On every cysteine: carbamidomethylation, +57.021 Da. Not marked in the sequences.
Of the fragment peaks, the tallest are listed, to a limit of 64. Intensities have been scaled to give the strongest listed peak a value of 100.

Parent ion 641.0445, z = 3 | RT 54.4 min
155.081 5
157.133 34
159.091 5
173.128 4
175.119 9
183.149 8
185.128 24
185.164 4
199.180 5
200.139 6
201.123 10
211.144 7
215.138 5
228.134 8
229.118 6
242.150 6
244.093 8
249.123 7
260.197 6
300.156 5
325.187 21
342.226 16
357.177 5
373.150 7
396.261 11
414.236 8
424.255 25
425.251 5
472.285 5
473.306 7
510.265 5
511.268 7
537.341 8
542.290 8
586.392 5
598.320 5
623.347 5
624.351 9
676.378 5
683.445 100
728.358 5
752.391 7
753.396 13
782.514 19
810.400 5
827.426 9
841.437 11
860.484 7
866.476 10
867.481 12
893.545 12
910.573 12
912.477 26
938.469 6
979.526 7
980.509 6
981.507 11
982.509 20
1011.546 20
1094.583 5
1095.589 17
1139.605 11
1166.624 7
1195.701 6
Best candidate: ALQDGLRSAVQVPLNVIK
Reliability: near certain, 99%
Modifications: none
Formula: C85H149N25O25
Theoretical neutral mass: 1920.1156 Da
Matched intensity: 58%
Backbone bonds with an ion: 9 of 17
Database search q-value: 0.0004
Observed mass: 1920.112 Da
Explained peaks: y(2) at 260.197; y(4) at 473.306; y(5) at 586.392; y(6) at 683.445; y(6) 2+ at 342.226; y(7) at 782.514; y(8) at 910.573; b(2) at 185.128; b(6) at 598.320; b(9) at 912.477; b(10) at 1011.546; b(11) at 1139.605; y(8)-NH3 at 893.545; y(16)-NH3 2+ at 860.484; a(2) at 157.133; internal PL-CO at 183.149; internal VQ-CO at 200.139; internal PL at 211.144; internal VQ at 228.134; internal LQ at 242.150; internal QD at 244.093; internal QVP at 325.187; internal LQD at 357.177; internal VQVP at 424.255; internal PLNVI at 537.341

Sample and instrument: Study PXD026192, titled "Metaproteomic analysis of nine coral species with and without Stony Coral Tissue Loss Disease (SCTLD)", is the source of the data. Sample details: organism: Meandrina meandrites; material: coral nubbin (tissue with skeleton). Proteins were subjected to digestion with trypsin. Recorded on Orbitrap Fusion Lumos.